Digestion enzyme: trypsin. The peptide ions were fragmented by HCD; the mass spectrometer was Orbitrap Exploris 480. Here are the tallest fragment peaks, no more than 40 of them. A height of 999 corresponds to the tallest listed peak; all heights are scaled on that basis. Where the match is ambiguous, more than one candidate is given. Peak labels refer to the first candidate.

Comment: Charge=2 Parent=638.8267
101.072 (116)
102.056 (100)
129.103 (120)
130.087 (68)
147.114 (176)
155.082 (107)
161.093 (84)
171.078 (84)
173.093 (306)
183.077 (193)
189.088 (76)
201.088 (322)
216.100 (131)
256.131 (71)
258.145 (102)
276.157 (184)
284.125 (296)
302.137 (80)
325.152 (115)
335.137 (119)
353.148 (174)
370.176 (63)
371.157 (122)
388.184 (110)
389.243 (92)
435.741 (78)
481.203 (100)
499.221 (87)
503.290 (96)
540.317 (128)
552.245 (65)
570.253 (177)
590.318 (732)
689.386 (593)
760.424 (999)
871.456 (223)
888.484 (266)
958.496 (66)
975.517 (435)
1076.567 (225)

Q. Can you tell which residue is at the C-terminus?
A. K, that is, lysine.

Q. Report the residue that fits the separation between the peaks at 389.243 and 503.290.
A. gap=114.047; residue=asparagine (N); residue mass=114.043

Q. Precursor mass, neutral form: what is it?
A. That works out to 1275.639 Da: (m/z − 1.00728) × 2.

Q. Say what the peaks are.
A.
ion	m/z
y1 +K	147.114
y2 +E	276.157
y3 +I	389.243
y4 +N	503.290
y5 +S	590.318
y6 +V	689.386
y7 +A	760.424
y8 +Q	888.484
y9 +S	975.517
y10 +T	1076.567
b2 +EA	201.088
b3 +T	302.137
y1-H2O	129.103
y1-NH3	130.087
y2-H2O	258.145
y8-NH3	871.456
y8-H2O++	435.741
y9-NH3	958.496
b2-H2O	183.077
b3-H2O	284.125
b4-H2O	371.157
b5-H2O	499.221
b6-H2O	570.253
a1	102.056
a2	173.093
TS-CO internal	161.093
TS-H2O internal	171.078
TS internal	189.088
SQ internal	216.100
ATSQ internal	388.184
Q immonium	101.072

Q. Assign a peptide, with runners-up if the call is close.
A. {"EATSQAVSNIEK": "99%"}